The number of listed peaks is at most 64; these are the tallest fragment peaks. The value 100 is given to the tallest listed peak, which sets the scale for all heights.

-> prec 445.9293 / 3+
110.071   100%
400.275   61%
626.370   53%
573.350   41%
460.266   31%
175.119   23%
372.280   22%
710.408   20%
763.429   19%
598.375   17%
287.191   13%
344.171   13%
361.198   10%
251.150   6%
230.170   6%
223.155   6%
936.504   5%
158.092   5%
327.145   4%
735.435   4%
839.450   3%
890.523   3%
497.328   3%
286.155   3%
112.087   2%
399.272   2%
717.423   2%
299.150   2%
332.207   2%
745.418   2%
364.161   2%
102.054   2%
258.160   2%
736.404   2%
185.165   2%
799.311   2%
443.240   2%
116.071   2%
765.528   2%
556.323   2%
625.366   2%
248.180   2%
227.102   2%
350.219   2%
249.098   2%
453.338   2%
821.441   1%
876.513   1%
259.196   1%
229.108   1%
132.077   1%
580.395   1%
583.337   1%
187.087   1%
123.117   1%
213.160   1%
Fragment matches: 110.071 imm H | 400.275 b2 | 626.370 b4 | 573.350 y4 | 460.266 y3 | 175.119 y1 | 372.280 a2 | 710.408 y5 | 763.429 b5 | 598.375 a4 | 287.191 b1 | 344.171 y2-NH3 | 361.198 y2 | 251.150 int HL | 230.170 tag ion | 223.155 int HL-CO | 936.504 y7 | 158.092 y1-NH3 | 735.435 a5 | 839.450 y6 | 497.328 b3 | 286.155 int VW | 112.087 imm R-NH3 | 745.418 b5-H2O | 364.161 int PEH | 102.054 imm E | 258.160 int VW-CO | 185.165 int LV-CO | 443.240 y3-NH3 | 556.323 y4-NH3 | 227.102 int PE | 350.219 int HLV | 821.441 y6-H2O | 876.513 b6 | 259.196 a1 | 213.160 int LV
Putative peptide: (tmt)-GIPEHLVWR
ID confidence: 99%
Mods: a TMT 6/10/11-plex tag on the N-terminus
Chemical formula: C60[13C]4H99N16[15N]O14
Theoretical neutral mass: 1334.7662 Da
Precursor error: -0.1 ppm
Share of listed intensity explained: 93%
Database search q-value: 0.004
Protein: GMP synthase [glutamine-hydrolyzing] (guaA, P64296)
Location: 380-388
Termini: one end was not made by the enzyme
Stretches of unproven order: none

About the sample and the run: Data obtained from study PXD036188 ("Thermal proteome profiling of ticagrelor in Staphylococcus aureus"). Organism of origin: Staphylococcus aureus. Experimental condition: tmt mix: ticagrelor doses and temperatures (2D thermal proteome profiling). Digestion was done with trypsin. Spectrometer: Q Exactive.